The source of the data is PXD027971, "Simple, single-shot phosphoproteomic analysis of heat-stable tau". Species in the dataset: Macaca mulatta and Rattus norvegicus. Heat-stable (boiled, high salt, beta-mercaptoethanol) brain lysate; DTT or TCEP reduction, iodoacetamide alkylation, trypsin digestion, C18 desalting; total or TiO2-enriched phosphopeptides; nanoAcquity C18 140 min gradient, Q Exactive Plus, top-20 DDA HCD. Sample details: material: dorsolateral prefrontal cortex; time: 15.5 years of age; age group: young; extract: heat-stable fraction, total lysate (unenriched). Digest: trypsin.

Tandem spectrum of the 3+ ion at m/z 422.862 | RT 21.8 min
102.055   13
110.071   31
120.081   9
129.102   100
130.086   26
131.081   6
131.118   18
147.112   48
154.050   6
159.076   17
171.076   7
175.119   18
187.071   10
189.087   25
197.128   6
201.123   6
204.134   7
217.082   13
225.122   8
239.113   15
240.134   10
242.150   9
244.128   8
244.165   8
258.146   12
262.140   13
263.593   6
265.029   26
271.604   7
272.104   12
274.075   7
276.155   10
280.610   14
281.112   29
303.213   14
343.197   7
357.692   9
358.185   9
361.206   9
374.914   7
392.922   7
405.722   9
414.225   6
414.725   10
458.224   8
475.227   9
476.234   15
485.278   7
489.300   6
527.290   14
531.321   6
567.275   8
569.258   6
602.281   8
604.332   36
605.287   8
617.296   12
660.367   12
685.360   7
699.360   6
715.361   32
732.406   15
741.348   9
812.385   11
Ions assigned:
147.11,y1+ +K
276.16,y2+ +E
476.23,y4+ +AE
741.35,y7+ +AGH
812.39,y8+ +A
475.23,y9++ +H
217.08,b2+ +SE
129.10,y1-H2O+
130.09,y1-NH3+
258.15,y2-H2O+
458.22,y4-H2O+
189.09,a2+
102.06,Imm-E
110.07,Imm-H
Best match: SETHAAGHAEEK, almost certain
Modified residues: none; Measured neutral mass: 1265.564 Da; Order taken from the database: S1-E2, A6-H8, A9-E10